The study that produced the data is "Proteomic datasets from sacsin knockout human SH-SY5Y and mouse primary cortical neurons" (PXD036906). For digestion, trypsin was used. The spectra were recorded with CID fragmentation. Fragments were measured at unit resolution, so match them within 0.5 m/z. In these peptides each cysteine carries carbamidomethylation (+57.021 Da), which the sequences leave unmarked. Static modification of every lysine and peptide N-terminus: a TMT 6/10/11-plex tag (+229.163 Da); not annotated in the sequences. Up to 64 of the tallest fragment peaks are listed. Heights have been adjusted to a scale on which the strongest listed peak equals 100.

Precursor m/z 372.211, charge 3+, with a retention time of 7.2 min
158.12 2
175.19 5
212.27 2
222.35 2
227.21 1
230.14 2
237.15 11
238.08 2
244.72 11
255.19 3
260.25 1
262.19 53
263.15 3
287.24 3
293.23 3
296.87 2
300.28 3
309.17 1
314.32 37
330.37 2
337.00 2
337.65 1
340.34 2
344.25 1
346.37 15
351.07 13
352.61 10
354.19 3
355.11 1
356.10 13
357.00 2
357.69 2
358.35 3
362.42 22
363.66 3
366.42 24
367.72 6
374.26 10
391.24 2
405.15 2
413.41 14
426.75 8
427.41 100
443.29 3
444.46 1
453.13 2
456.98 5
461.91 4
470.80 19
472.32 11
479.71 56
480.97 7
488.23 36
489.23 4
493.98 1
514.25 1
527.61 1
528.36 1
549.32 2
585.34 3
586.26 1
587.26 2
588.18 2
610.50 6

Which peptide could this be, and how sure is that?
GSPRPESR, 99%

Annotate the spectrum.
{"b6++": 427.41, "y2+": 262.19, "b4++": 314.32, "y4+": 488.23, "p-H2O+++": 366.42, "b7++": 470.80, "y4++": 244.72, "b2+": 374.26, "y1+": 175.19, "y4+ isotope": 489.23, "b1+": 287.24, "a3+": 443.29, "y3+": 391.24}

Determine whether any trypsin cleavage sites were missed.
No site was missed.

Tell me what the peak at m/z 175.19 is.
At m/z 175.19 the ion is y1+, which denotes the last residue (R), charge 1+.